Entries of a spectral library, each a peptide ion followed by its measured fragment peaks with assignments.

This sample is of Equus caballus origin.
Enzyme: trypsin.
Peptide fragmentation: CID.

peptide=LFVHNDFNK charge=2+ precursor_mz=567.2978
(989.456,0.13)
(988.464,0.16) b8 iso1
(987.470,0.15) b8
(891.445,0.17)
(873.424,0.32) b7
(774.354,0.15) y6
(560.334,0.17)
(549.307,0.15)
(511.247,0.13)
(493.733,0.13)
(478.278,0.25)
(472.268,0.13)
(460.261,1.00)
(450.277,0.21)
(437.717,0.24)
(437.207,0.14) y7++
(432.271,0.26)
(387.676,0.14) y6++
(379.202,0.26)
(368.071,0.14)
(361.194,0.31)
(344.920,0.17)
(291.174,0.19)
(290.168,0.15)
(261.158,0.22) b2
(252.111,0.18)
(247.126,0.13)
(233.165,0.43) a2
(226.120,0.19)
(202.131,0.22)
(201.123,0.47)
(147.112,0.37) y1
(136.075,0.26)
(130.087,0.15) y1-NH3
(129.102,0.22) y1-H2O
(120.084,0.47)
(110.073,0.13) imm. H
(87.044,0.24)
(86.096,0.75) imm. L/I
(72.081,0.17) imm. V
Probability: 90%

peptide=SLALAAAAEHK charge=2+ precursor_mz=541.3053
(881.487,0.22) y9
(810.451,0.14) y8
(727.308,0.04)
(697.364,0.60) y7
(626.326,0.25) y6
(611.149,0.04)
(598.323,0.06)
(556.300,0.04)
(555.289,0.10) y5
(551.250,0.04)
(509.305,0.04) b6-H2O
(484.255,0.15) y4
(456.280,0.06) b5
(441.753,0.11)
(441.244,0.24) y9++
(438.271,0.06) b5-H2O
(413.216,0.07) y3
(411.219,0.04)
(386.241,0.04)
(385.244,0.16) b4
(367.232,0.04) b4-H2O
(357.250,0.10) a4
(343.196,0.04)
(325.224,0.05)
(298.183,0.03)
(284.177,0.16) y2
(272.160,0.68) b3
(266.161,0.04) y2-H2O
(256.166,0.08) internal-ALA
(227.140,0.05)
(201.124,1.00) b2
(185.129,0.11) internal-LA
(173.129,0.53) a2
(168.963,0.07)
(157.133,0.09) internal-LA-CO
(147.113,0.08) y1
(110.071,0.07) imm. H
(87.054,0.05)
(86.096,0.16) imm. L/I
(58.065,0.05)
Probability: 99%